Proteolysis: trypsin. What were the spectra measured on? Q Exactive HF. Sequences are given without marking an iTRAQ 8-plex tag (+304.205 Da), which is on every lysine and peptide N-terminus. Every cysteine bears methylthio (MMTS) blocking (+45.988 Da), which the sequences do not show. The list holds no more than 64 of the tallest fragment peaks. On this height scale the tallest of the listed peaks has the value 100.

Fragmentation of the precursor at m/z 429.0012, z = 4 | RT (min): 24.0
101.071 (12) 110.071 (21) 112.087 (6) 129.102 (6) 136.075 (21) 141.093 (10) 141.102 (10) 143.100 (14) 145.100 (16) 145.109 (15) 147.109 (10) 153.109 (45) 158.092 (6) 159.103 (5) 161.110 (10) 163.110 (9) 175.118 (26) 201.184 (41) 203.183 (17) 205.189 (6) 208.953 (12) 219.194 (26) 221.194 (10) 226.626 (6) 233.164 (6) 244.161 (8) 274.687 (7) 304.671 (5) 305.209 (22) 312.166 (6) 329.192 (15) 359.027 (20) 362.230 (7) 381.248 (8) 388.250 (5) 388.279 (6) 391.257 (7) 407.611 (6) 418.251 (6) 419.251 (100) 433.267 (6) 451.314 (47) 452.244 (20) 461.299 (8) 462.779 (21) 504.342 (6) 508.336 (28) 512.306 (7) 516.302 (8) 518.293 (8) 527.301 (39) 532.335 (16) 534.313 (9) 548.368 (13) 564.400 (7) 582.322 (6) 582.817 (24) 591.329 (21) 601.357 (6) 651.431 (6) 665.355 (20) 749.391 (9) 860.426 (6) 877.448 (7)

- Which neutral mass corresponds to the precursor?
  1711.976 Da = 4 × (m/z − 1.00728).

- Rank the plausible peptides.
  NIQEYKGPR
Confidence: 0.99

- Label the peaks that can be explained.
  175.118 = y1 +R; 329.192 = y3 +GP; 381.248 = y4++ +K; 462.779 = y5++ +Y; 527.301 = y6++ +E; 591.329 = y7++ +Q; 419.251 = b1 +N; 532.335 = b2 +I; 158.092 = y1-NH3; 312.166 = y3-NH3; 518.293 = y6-H2O++; 582.322 = y7-H2O++; 582.817 = y7-NH3++; 391.257 = a1; 504.342 = a2; 101.071 = imm Q; 112.087 = imm R-NH3; 136.075 = imm Y; 305.209 = cleaved tag

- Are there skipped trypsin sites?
  1, on the C-terminal side of K6.

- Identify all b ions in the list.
  b1 and b2.